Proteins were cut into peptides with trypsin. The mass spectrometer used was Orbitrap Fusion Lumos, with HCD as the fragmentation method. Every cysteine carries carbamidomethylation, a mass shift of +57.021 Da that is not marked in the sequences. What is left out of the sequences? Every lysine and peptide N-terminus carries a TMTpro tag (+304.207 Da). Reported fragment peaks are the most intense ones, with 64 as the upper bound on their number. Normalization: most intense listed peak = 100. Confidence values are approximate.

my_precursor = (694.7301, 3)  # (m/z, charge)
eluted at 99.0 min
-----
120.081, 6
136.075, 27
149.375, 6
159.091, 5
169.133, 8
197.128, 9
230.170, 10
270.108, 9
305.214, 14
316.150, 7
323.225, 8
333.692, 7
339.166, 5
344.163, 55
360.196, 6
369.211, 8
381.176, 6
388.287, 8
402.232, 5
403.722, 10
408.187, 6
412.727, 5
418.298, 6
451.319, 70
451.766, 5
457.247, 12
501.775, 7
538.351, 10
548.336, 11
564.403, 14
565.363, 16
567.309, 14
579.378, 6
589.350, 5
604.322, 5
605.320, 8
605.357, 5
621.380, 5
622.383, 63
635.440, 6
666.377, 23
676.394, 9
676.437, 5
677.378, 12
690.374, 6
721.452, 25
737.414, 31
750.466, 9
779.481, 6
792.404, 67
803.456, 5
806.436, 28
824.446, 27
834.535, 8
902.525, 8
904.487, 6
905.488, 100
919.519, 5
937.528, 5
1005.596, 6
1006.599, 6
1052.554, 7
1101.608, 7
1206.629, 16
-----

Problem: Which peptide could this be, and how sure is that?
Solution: GSVEDIPVM[Oxidation]LVGNK
How sure: high

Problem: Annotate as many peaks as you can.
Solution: 905.488 -> b6, 451.319 -> y1, 792.404 -> b5, 622.383 -> y3, 344.163 -> internal PVM[Oxidation], 721.452 -> y4, 565.363 -> y2, 305.214 -> whole tag, 677.378 -> b4, 457.247 -> internal IPVM[Oxidation], 548.336 -> b3, 197.128 -> internal PV, 834.535 -> y5, 169.133 -> internal PV-CO, 1101.608 -> b8, 316.150 -> internal SVE, 360.196 -> internal VM[Oxidation]L, 605.357 -> y3-NH3, 589.350 -> y8++

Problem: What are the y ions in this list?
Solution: y1, y2, y3, y4, y5 and y8.

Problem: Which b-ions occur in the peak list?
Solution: b3, b4, b5, b6 and b8.

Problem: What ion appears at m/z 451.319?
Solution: Peak m/z 451.319 -> y1: the last residue (K), charge 1+.

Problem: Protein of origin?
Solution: GTP-binding protein Di-Ras1 (DIRAS1, O95057), residues 109 to 122.